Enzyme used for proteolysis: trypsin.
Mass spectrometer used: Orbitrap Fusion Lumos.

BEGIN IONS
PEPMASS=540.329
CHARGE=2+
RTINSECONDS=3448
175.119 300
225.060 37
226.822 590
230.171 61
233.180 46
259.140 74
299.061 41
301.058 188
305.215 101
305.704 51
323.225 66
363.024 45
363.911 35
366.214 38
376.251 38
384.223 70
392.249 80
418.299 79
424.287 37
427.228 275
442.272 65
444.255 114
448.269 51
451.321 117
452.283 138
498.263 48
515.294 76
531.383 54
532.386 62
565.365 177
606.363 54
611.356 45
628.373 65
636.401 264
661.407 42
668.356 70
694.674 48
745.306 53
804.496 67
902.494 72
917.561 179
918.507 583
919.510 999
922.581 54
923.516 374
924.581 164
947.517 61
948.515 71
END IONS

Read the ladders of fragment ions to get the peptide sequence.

Precursor m/z 540.329 at 2+ works out to 1078.643 Da neutral mass.

The y series goes from the C-terminus, and its starting value is water plus a proton (19.018):
y1 175.119: +156.101 = R
y 444.255: +269.136 = residues left unassigned
y 515.294: +71.039 = A
y 628.373: +113.079 = L/I
From: last y ion; to: whole peptide (MH+); difference: 451.28 = F with the terminal +304.21

b fragments, read from the N-terminus, starting with one proton (1.007):
b1 452.283: +451.276 = F with the terminal +304.21
b2 565.365: +113.082 = L/I
b3 636.401: +71.036 = A
b5 804.496: +168.095 = a gap, perhaps A + P
From the last b ion to the whole peptide (MH+, less water): 257.14 = a gap, perhaps R + T

Between the cleavages of b 804.496 and y 175.119, by the precursor mass: 101.04 = T

Result: (tmtpro)-FLA[168.095]TR, incomplete where a mass is shown. L is written for L/I.

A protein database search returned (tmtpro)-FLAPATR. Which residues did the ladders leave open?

Gap 168.095 -> PA (168.090)
Whole peptide: calculated 1078.646 Da, measured 1078.643.

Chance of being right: 99%
Fragment matches:
mz,ion
175.119,y1
259.140,y2-17
305.215,intact tag
424.287,a1
427.228,y4-17
444.255,y4
452.283,b1
498.263,y5-17
515.294,y5
565.365,b2
611.356,y6-17
628.373,y6
636.401,b3
804.496,b5